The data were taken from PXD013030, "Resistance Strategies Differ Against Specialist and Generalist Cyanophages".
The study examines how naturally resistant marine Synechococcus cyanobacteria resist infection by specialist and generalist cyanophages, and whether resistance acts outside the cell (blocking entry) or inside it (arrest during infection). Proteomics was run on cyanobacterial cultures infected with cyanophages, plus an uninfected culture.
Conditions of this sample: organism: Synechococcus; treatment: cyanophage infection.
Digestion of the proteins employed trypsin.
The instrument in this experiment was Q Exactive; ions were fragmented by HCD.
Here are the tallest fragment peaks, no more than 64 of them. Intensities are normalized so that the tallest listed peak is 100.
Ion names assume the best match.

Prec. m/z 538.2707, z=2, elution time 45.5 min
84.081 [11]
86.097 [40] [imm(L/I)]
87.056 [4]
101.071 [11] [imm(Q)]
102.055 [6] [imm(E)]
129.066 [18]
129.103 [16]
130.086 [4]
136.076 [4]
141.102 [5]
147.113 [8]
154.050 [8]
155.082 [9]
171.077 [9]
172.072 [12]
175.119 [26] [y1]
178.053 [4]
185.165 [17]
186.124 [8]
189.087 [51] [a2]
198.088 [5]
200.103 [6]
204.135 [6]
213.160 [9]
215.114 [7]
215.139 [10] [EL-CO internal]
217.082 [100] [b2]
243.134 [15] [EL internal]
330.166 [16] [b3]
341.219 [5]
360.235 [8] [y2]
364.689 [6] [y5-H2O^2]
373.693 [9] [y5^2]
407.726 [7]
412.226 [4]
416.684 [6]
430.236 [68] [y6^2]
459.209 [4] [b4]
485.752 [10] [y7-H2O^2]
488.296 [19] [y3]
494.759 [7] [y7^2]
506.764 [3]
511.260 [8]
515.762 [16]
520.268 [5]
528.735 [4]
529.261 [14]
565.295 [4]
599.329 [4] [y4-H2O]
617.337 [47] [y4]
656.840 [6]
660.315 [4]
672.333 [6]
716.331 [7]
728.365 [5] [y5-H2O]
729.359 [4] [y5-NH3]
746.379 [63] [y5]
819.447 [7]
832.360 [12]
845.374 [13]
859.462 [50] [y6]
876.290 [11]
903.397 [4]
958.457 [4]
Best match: SELEEQK(cam)R, probability 90%
Modifications: carbamidomethylation on K7 | Calculated monoisotopic mass: 1074.5306 Da | Mass error: -3.4 ppm | Bonds covered: 7 of 7 | Measured neutral mass: 1074.527 Da